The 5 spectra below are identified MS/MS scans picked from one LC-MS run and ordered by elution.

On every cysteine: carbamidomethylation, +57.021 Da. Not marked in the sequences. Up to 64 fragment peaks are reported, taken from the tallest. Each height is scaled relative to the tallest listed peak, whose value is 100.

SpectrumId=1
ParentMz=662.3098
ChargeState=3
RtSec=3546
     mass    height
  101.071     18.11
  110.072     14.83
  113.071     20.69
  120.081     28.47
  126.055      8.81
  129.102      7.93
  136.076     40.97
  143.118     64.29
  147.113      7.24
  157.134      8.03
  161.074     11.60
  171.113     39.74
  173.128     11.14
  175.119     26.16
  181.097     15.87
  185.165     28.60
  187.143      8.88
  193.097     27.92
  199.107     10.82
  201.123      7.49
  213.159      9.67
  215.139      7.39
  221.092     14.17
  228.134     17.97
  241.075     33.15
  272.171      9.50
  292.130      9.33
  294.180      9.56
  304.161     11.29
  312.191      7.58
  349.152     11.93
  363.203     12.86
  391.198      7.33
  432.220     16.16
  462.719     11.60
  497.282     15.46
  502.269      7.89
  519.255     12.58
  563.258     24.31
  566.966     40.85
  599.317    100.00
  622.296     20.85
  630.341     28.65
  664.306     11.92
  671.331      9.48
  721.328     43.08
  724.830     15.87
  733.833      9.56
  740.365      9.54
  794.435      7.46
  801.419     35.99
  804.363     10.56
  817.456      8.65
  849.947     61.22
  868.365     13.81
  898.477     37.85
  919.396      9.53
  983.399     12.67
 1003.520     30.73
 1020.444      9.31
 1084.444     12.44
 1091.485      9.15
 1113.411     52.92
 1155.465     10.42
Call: AVGYQPTLATDM(+15.99)GTMQER
Conf.: 99%
Runners-up: n/a
Matched intensity: 39% | Residues whose order the peaks leave open: A1-V2, P6-L8
Ions assigned:
y1 175.119
y2 304.161
y3 432.220
y4 563.258
y5 664.306
y6 721.328
y7 868.365
y8 983.399
y9 1084.444
y10 1155.465
y13²⁺ 733.833
b2 171.113
b3 228.134
b4 391.198
b5 519.255
y7-CH4SO 804.363
y8-CH4SO 919.396
y9-CH4SO 1020.444
y10-CH4SO 1091.485
y13-H2O²⁺ 724.830
a2 143.118
a4 363.203
internal PTL-H2O 294.180
internal PTL 312.191
internal GYQ 349.152
Q immonium 101.071
Y immonium 136.076

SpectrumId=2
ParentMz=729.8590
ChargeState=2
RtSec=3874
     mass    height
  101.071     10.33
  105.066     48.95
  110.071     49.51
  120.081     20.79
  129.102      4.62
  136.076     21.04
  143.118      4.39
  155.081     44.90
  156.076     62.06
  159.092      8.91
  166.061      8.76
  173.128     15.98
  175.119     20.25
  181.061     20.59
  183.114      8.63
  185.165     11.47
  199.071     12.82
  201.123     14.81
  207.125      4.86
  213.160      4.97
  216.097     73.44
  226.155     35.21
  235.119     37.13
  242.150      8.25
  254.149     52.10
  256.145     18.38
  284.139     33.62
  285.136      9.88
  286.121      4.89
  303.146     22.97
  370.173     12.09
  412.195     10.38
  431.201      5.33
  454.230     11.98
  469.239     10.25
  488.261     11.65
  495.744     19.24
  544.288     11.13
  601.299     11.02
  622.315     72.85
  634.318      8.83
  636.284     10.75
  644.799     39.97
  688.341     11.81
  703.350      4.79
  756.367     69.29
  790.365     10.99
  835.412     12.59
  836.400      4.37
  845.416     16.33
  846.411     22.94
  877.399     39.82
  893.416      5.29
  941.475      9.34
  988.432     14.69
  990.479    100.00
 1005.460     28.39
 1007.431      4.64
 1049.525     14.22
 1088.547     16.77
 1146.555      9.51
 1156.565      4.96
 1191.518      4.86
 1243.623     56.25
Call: SQPGVPHPDIQFH
Conf.: 99%
Runners-up: n/a
Matched intensity: 60% | Residues whose order the peaks leave open: S1-Q2, P8-D9
Ions assigned:
y1 156.076
y2 303.146
y3 431.201
y4 544.288
y6 756.367
y7 893.416
y8 990.479
y8²⁺ 495.744
y10 1146.555
y11 1243.623
y11²⁺ 622.315
b2 216.097
b4 370.173
b5 469.239
b7 703.350
b11 1156.565
y2-H2O 285.136
b2-NH3 199.071
internal PG 155.081
internal PH-CO 207.125
internal PH 235.119
internal IQ 242.150
internal PGV 254.149
internal PDIQ 454.230
internal PGVPH 488.261
internal PDIQF 601.299
internal PHPDIQ 688.341
Q immonium 101.071
H immonium 110.071
F immonium 120.081

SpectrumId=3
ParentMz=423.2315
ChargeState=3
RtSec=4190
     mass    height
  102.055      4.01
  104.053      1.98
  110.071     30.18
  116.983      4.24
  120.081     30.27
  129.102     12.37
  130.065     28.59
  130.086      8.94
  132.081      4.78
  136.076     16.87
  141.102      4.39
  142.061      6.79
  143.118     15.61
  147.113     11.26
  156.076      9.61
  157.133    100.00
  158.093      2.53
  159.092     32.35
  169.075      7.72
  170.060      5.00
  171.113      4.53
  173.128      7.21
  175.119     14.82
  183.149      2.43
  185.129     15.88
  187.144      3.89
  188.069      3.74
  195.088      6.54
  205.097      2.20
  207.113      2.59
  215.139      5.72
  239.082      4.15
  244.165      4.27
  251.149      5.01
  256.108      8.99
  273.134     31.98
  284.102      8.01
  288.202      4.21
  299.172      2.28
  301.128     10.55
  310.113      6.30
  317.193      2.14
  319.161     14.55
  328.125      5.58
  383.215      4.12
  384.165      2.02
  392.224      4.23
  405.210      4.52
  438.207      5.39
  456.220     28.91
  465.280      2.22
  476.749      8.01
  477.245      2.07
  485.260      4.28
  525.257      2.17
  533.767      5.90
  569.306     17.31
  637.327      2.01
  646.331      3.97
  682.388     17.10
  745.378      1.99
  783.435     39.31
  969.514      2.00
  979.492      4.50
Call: AINWTLIHGDK
Conf.: 99%
Runners-up: n/a
Matched intensity: 64% | Residues whose order the peaks leave open: A1-I2, G9-D10
Ions assigned:
y1 147.113
y3 319.161
y4 456.220
y5 569.306
y6 682.388
y7 783.435
y7²⁺ 392.224
y8 969.514
b2 185.129
b3 299.172
y1-H2O 129.102
y1-NH3 130.086
y4-H2O 438.207
y7-H2O²⁺ 383.215
y8-NH3²⁺ 476.749
y9-NH3²⁺ 533.767
a2 157.133
internal TL-CO 187.144
internal HG 195.088
internal TL 215.139
internal IH 251.149
internal NW-CO 273.134
internal NW 301.128
internal HGD 310.113
internal TLIH 465.280
H immonium 110.071
W immonium 159.092

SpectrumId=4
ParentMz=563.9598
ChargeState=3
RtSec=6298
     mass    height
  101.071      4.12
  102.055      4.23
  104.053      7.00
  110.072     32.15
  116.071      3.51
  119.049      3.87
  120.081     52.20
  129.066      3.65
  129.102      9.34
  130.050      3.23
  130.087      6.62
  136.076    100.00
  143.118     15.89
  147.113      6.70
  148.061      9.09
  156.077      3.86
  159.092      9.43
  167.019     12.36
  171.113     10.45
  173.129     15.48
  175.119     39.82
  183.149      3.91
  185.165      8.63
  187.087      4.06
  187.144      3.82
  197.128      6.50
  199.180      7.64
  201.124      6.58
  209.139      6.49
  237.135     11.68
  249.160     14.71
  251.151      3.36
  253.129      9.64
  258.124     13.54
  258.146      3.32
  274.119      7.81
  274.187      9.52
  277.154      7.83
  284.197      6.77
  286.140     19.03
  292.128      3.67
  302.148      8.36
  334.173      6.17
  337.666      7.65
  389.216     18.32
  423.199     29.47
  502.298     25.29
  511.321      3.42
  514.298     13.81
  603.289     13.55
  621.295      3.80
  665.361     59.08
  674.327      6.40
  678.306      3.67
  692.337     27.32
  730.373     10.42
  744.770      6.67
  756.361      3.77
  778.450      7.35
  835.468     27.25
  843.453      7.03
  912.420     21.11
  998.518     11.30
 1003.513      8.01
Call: HVADPTAYGIYIVDR
Conf.: 99%
Runners-up: n/a
Matched intensity: 61% | Residues whose order the peaks leave open: H1-V2, A3-D4, P5-T6, V13-D14
Ions assigned:
y1 175.119
y3 389.216
y4 502.298
y5 665.361
y6 778.450
y7 835.468
b2 237.135
b4 423.199
b6 621.295
b7 692.337
b9 912.420
b6-H2O 603.289
b6-H2O²⁺ 302.148
b7-H2O 674.327
b7-H2O²⁺ 337.666
a2 209.139
internal VA-CO 143.118
internal VA 171.113
internal IY-CO 249.160
internal IY 277.154
internal VAD 286.140
internal AYG 292.128
H immonium 110.072
Y immonium 136.076

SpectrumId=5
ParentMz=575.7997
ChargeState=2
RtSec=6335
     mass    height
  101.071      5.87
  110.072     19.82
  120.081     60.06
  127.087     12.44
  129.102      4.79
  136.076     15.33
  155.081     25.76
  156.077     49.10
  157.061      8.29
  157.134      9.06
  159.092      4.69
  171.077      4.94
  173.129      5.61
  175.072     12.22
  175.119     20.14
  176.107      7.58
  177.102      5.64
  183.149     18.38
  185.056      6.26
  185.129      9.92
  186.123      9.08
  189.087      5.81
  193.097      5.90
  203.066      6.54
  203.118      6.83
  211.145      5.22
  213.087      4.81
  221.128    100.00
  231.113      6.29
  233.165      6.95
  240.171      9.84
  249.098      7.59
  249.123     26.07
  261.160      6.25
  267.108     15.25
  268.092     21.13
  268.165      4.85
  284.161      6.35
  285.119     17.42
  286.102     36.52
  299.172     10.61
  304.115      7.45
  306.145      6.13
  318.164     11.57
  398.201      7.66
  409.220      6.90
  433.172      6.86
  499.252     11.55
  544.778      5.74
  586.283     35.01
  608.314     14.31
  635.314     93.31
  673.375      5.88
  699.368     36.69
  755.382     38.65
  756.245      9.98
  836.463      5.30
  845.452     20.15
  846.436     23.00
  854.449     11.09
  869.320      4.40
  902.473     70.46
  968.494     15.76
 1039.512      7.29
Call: TFGPIPEFSR
Conf.: 98%
Runners-up: n/a
Matched intensity: 39% | Residues whose order the peaks leave open: T1-F2, P4-I5, P6-E7, F8-S9
Ions assigned:
y1 175.119
y3 409.220
y5 635.314
y5²⁺ 318.164
y7 845.452
y8 902.473
b2 249.123
b3 306.145
b2-H2O 231.113
a2 221.128
internal GPI 268.165
F immonium 120.081

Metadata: Material from Homo sapiens was analysed. Experimental condition: method: Q Exactive, LC-MS/MS. The technique used to fragment the peptides was HCD.